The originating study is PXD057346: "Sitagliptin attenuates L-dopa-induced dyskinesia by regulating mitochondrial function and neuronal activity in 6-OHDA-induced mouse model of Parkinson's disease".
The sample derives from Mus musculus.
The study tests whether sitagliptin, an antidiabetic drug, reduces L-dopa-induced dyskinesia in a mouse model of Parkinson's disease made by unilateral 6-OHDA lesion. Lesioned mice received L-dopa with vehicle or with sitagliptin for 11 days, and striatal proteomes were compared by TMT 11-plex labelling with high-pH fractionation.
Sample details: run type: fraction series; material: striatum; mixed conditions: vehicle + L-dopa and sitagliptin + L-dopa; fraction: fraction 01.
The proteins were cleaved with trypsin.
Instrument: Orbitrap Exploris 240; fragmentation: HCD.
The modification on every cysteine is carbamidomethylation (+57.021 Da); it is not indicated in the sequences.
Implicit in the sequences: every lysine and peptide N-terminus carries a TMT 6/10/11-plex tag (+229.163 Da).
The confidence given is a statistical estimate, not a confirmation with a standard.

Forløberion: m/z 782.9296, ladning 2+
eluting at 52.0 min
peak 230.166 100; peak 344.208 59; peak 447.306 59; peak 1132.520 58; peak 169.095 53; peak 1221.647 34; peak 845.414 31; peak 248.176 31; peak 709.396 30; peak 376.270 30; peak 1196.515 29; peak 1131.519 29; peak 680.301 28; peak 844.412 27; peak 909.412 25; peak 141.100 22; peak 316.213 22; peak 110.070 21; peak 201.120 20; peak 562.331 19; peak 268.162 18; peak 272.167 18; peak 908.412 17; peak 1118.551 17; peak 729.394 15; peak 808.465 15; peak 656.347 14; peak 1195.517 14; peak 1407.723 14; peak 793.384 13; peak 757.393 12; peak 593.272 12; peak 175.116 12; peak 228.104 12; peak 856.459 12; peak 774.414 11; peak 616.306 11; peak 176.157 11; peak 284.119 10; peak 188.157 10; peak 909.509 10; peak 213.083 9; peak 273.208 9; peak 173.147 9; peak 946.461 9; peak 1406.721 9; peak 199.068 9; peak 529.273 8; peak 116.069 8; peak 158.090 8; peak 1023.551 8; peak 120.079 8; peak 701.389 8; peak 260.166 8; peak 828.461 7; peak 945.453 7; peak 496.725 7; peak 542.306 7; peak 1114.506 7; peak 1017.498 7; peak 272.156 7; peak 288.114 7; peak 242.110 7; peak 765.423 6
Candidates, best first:
1. NPTNTVFDAK: 0.99
PTMs: only the fixed ones
Chemical formula: C64[13C]8H115N15[15N]2O21
Theoretical neutral mass: 1563.8663 Da
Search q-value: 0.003
Organism: Mus musculus
Precursor neutral mass: 1563.845 Da
Termini: one end was not made by the enzyme
Marked peaks: 376.270 [y1 +K], 447.306 [y2 +A], 562.331 [y3 +D], 709.396 [y4 +F], 808.465 [y5 +V], 909.509 [y6 +T], 1023.551 [y7 +N], 1221.647 [y9 +PT], 344.208 [b1 +N], 542.306 [b3 +PT], 656.347 [b4 +N], 757.393 [b5 +T], 856.459 [b6 +V], 1118.551 [b8 +FD], 316.213 [a1], 729.394 [a5], 828.461 [a6], 774.414 [precursor-NH3++], 120.079 [imm F], 230.166 [cleaved tag]